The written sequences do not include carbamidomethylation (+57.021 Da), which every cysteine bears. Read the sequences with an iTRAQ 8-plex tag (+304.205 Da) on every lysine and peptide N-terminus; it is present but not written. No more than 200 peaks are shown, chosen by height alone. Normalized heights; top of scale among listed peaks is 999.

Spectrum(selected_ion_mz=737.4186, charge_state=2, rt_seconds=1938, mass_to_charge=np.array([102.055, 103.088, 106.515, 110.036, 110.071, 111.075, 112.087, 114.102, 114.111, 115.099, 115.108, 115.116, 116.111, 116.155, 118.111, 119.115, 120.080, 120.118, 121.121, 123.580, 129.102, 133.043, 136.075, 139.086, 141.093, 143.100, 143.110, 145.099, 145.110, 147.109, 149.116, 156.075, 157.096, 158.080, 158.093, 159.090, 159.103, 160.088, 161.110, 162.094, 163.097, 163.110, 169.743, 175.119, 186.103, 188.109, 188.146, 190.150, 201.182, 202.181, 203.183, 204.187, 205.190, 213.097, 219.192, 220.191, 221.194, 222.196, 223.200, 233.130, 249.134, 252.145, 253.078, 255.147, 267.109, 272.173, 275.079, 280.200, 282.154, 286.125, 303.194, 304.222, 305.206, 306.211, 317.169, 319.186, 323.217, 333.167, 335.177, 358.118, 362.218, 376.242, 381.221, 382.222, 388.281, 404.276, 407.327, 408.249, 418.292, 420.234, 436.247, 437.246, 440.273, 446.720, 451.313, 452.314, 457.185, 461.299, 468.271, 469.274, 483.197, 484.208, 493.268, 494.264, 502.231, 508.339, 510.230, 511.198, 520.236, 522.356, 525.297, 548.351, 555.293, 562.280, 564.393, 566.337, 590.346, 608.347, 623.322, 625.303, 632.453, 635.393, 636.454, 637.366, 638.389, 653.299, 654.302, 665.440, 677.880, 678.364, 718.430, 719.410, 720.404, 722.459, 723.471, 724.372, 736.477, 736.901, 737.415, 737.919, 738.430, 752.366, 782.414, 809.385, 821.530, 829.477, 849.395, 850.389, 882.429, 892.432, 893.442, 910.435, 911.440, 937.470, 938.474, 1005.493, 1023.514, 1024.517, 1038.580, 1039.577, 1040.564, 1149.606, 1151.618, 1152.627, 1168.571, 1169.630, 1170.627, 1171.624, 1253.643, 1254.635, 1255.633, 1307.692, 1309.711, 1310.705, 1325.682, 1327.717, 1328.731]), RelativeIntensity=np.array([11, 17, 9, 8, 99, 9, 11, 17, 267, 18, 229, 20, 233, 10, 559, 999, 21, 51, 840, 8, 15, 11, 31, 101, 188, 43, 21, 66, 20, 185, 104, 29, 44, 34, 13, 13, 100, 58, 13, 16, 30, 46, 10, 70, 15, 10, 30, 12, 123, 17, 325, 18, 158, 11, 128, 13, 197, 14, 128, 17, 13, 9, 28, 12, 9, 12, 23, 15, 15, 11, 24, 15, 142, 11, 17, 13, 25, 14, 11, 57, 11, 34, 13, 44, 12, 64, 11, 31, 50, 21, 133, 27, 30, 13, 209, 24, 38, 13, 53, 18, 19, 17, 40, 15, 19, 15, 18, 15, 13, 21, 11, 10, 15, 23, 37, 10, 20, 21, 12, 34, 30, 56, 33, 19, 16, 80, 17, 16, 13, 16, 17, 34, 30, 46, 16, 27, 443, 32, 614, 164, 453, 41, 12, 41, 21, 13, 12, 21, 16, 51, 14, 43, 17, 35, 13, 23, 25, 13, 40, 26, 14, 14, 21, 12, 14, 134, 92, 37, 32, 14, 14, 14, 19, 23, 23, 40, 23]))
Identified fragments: {"451.313": "y1", "564.393": "y2", "665.440": "y3", "722.459": "y4", "821.530": "y5", "1038.580": "y7", "436.247": "b1", "493.268": "b2", "653.299": "b3", "752.366": "b4", "809.385": "b5", "910.435": "b6", "1023.514": "b7", "892.432": "b6-H2O", "1005.493": "b7-H2O", "408.249": "a1", "625.303": "a3", "724.372": "a4", "737.415": "prec^2", "133.043": "C(cam) immonium", "114.102": "reporter ion", "114.111": "reporter ion", "115.108": "reporter ion", "115.116": "reporter ion", "116.111": "reporter ion", "118.111": "reporter ion", "119.115": "reporter ion", "120.118": "reporter ion", "121.121": "reporter ion", "437.246": "b1+i", "452.314": "y1+i", "654.302": "b3+i", "737.919": "prec^2+i", "893.442": "b6-H2O+i", "911.440": "b6+i", "1024.517": "b7+i", "1039.577": "y7+i"}
Peptide: MGCVGTIK (99%)
Modified residues: only the fixed ones
Elemental formula: C49[13C]14H112N16[15N]2O17S2
Theoretical neutral mass: 1472.8305 Da
Precursor mass error: -5.3 ppm
Intensity explained: 47%
Backbone bonds with an ion: 7 of 7
Source protein: Beta-glucuronidase (C7M84_000858, A0A3R7SXU2)
Residues: 266-273
Measured neutral mass: 1472.823 Da
Order taken from the database: none

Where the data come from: This one is from Penaeus vannamei. Conditions of this sample: material: hepatopancreas; treatment: white spot syndrome virus infection; time: 12 h post infection. Digest: trypsin. The data come from Q Exactive HF.